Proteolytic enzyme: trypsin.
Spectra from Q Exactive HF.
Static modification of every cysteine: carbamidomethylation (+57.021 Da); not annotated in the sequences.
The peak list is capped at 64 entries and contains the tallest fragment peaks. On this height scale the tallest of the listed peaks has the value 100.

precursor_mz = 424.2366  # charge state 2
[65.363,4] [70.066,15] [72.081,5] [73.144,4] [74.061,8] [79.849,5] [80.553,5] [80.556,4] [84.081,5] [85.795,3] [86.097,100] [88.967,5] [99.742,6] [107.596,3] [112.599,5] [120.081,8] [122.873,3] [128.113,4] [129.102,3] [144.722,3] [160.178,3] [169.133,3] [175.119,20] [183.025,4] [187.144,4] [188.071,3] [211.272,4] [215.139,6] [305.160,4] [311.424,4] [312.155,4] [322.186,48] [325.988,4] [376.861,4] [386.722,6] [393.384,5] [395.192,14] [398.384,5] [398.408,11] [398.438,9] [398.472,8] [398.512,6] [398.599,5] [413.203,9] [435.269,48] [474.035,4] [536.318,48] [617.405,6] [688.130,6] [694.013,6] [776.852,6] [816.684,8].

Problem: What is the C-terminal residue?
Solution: Arginine, symbol R.

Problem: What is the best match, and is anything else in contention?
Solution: [Gln->pyro-Glu]-QSLTIFR (confidence 0.98)

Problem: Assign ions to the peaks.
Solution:
175.119: y1
322.186: y2
435.269: y3
536.318: y4
312.155: b3
413.203: b4
305.160: y2-NH3
395.192: b4-H2O
187.144: int LT-CO
215.139: int LT
74.061: Imm-T
86.097: Imm-L/I
120.081: Imm-F

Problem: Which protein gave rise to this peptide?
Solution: Hemicentin-1 (A0A5K4FDL1), residues 2100 to 2106.

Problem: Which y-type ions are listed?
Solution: y1, y2, y3 and y4.